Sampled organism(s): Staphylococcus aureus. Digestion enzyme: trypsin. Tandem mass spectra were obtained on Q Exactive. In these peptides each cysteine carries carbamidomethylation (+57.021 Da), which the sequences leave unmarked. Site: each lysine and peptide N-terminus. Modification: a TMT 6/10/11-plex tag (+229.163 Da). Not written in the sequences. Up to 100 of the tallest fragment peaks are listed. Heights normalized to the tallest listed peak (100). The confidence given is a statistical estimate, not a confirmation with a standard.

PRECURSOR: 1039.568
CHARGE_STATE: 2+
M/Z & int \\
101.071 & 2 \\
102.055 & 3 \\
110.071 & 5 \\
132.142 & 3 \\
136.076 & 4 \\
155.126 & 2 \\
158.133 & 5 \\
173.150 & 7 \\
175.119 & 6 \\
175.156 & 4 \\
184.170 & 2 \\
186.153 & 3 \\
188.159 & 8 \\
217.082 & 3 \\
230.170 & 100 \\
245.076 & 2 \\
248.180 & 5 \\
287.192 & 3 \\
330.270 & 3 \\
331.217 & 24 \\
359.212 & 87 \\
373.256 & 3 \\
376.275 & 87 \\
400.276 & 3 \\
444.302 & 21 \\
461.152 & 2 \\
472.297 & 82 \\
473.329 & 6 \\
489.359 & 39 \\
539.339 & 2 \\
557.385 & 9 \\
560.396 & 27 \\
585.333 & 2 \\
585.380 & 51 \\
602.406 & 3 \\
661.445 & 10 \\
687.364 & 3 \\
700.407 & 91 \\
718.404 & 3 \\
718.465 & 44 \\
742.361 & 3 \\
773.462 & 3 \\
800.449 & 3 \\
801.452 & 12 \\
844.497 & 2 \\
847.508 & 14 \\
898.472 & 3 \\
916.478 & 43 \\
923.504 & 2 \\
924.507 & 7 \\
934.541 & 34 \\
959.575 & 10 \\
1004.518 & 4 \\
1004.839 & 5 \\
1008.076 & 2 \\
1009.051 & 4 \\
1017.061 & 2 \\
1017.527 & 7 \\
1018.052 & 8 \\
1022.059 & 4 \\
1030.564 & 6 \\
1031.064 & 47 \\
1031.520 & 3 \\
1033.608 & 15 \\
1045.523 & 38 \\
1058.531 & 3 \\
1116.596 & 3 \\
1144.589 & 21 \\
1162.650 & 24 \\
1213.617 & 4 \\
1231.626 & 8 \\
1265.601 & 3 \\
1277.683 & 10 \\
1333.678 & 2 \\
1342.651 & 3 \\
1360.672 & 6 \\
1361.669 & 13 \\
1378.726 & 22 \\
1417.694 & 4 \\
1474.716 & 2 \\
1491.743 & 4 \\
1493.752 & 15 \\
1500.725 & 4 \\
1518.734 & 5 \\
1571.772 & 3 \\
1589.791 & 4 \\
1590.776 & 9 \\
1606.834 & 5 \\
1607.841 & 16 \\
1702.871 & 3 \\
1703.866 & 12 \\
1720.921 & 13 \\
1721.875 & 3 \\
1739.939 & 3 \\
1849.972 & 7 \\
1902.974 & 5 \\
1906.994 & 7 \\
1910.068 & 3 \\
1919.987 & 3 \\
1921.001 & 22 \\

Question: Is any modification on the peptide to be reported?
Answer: No, none.

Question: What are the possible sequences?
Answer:
- ELIDTDEVSEGTALK (0.99)

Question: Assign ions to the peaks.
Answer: 230.170: intact tag, 700.407: b4+, 376.275: y1+, 359.212: b1+, 472.297: b2+, 585.380: b3+, 718.465: y5+, 916.478: b6+, 489.359: y2+, 1045.523: b7+, 934.541: y7+, 560.396: y3+, 331.217: a1+, 1162.650: y9+, 1378.726: y11+, 1144.589: b8+, 444.302: a2+, 1033.608: y8+, 1493.752: y12+, 847.508: y6+, 801.452: b5+, 661.445: y4+, 1277.683: y10+, 557.385: a3+, 1231.626: b9+, 1017.527: a7+, 1030.564: precursor-H2O++, 1360.672: b10+, 1606.834: y13+, 1518.734: b12+, 1417.694: b11+, 1500.725: b12-H2O+, 1213.617: b9-H2O+, 1342.651: b10-H2O+, 1116.596: a8+, 898.472: b6-H2O+, 1702.871: b14+, 217.082: int DT, 773.462: a5+, 1571.772: b13-H2O+, 102.055: imm. E, 245.076: int DE, 461.152: int DTDE

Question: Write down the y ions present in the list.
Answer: y1, y2, y3, y4, y5, y6, y7, y8, y9, y10, y11, y12 and y13.

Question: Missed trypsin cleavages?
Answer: Zero.